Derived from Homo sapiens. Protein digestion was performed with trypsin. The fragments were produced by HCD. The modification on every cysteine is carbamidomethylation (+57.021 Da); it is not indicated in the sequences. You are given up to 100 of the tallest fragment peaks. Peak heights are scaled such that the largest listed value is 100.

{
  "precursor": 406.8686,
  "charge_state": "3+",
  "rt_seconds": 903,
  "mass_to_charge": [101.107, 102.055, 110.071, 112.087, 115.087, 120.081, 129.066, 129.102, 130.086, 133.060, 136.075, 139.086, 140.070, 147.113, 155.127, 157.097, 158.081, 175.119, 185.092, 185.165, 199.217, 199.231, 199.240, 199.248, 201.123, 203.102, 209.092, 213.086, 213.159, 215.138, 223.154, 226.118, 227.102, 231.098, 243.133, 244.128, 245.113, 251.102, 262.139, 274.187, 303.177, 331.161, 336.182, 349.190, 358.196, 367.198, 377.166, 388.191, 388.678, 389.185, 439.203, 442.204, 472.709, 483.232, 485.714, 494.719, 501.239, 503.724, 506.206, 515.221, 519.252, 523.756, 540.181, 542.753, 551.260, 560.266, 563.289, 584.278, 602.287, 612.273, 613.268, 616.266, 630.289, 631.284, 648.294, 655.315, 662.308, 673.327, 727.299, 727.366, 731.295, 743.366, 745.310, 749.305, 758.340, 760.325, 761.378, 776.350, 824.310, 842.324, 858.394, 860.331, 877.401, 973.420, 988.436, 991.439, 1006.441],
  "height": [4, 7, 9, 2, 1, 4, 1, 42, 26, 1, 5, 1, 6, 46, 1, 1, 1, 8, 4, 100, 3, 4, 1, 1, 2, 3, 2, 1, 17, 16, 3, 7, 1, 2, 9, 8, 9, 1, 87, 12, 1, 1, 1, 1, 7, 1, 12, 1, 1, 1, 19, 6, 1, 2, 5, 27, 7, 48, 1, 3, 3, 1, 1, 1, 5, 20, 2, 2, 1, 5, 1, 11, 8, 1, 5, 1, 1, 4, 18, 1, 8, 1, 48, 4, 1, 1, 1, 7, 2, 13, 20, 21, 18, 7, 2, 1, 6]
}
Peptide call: VIETNREN(deam)DK (firm)
Modifications: deamidation on N8 | Calculated mass: 1217.5888 Da | Matched intensity: 65% | Source protein: Desmoplakin (DSP, P15924) | Protein positions: 654-663 | Organism: Homo sapiens | Observed mass: 1217.584 Da | Residues the ladder does not order: none
Fragment matches: 185.165: a2 | 262.139: y2 | 503.724: y8++ | 147.113: y1 | 129.102: y1-H2O | 494.719: y8-H2O++ | 130.086: y1-NH3 | 560.266: y9++ | 439.203: y7++ | 877.401: y7 | 213.159: b2 | 215.138: int. IE-CO | 377.166: y3 | 243.133: int. IE | 245.113: y2-NH3 | 244.128: y2-H2O | 776.350: y6 | 102.055: Imm-E | 501.239: int. ETNR | 1006.441: y8 | 551.260: y9-H2O++ | 101.107: Imm-K | 515.221: int. NREN(deam) | 203.102: int. ET-CO | 988.436: y8-H2O | 231.098: int. ET | 112.087: Imm-R-NH3 | 506.206: y4 | 758.340: y6-H2O | 388.678: y6++ | 213.086: int. ET-H2O | 662.308: y5